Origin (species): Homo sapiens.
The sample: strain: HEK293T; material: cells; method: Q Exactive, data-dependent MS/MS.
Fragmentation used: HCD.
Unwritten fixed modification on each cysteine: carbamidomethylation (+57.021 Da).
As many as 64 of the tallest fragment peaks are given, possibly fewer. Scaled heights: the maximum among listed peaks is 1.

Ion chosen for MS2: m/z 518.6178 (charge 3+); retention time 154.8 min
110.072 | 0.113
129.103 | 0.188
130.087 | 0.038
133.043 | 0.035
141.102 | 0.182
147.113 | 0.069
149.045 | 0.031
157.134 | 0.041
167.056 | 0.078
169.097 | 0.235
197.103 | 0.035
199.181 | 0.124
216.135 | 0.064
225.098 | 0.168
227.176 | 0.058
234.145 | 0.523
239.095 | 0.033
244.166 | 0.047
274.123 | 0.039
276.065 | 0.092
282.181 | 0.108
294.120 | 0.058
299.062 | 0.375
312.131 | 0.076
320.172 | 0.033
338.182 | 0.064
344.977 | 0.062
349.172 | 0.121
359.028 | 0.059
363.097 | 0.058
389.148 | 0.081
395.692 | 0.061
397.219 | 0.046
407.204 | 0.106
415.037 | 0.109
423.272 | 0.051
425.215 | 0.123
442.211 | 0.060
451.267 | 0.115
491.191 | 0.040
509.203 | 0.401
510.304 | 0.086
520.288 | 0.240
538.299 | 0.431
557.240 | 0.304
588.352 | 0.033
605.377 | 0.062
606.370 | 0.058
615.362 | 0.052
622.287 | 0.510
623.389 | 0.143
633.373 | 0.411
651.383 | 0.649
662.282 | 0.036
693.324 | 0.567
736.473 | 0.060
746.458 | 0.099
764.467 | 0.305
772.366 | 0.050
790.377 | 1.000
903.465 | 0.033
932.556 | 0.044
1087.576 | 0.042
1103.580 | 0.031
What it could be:
1. LLSHSLLPALCDSK (0.99)
Mods: only the fixed ones
Chemical formula: C68H116N18O21S
Matched intensity: 87%
Bond coverage: 11 of 13
Source protein: DNA repair nuclease/redox regulator APEX1 (APEX1, P27695)
Protein positions: 286-299
Organism: Homo sapiens
Stretches of unproven order: S3-H4
Peaks accounted for:
110.072 | 0.113 <imm. H>
129.103 | 0.188 <y1-18>
130.087 | 0.038 <y1-17>
133.043 | 0.035 <imm. C(cam)>
141.102 | 0.182 <internal PA-28>
147.113 | 0.069 <y1>
149.045 | 0.031 <none>
157.134 | 0.041 <none>
167.056 | 0.078 <none>
169.097 | 0.235 <internal PA>
197.103 | 0.035 <internal SH-28>
199.181 | 0.124 <a2>
216.135 | 0.064 <y2-18>
225.098 | 0.168 <internal SH>
227.176 | 0.058 <b2>
234.145 | 0.523 <y2>
239.095 | 0.033 <none>
244.166 | 0.047 <none>
274.123 | 0.039 <internal LC>
276.065 | 0.092 <internal CD>
282.181 | 0.108 <internal LPA>
294.120 | 0.058 <internal SHS-18>
299.062 | 0.375 <none>
312.131 | 0.076 <internal SHS>
320.172 | 0.033 <internal LSH-18>
338.182 | 0.064 <internal LSH>
344.977 | 0.062 <none>
349.172 | 0.121 <y3>
359.028 | 0.059 <none>
363.097 | 0.058 <internal CDS>
389.148 | 0.081 <internal LCD>
395.692 | 0.061 <y7^2+>
397.219 | 0.046 <none>
407.204 | 0.106 <none>
415.037 | 0.109 <none>
423.272 | 0.051 <a4>
425.215 | 0.123 <internal LSHS>
442.211 | 0.060 <internal PALC>
451.267 | 0.115 <b4>
491.191 | 0.040 <y4-18>
509.203 | 0.401 <y4>
510.304 | 0.086 <a5>
520.288 | 0.240 <b5-18>
538.299 | 0.431 <b5>
557.240 | 0.304 <internal PALCD>
588.352 | 0.033 <none>
605.377 | 0.062 <none>
606.370 | 0.058 <none>
615.362 | 0.052 <none>
622.287 | 0.510 <y5>
623.389 | 0.143 <a6>
633.373 | 0.411 <b6-18>
651.383 | 0.649 <b6>
662.282 | 0.036 <none>
693.324 | 0.567 <y6>
736.473 | 0.060 <a7>
746.458 | 0.099 <b7-18>
764.467 | 0.305 <b7>
772.366 | 0.050 <y7-18>
790.377 | 1.000 <y7>
903.465 | 0.033 <y8>
932.556 | 0.044 <b9>
1087.576 | 0.042 <none>
1103.580 | 0.031 <y10>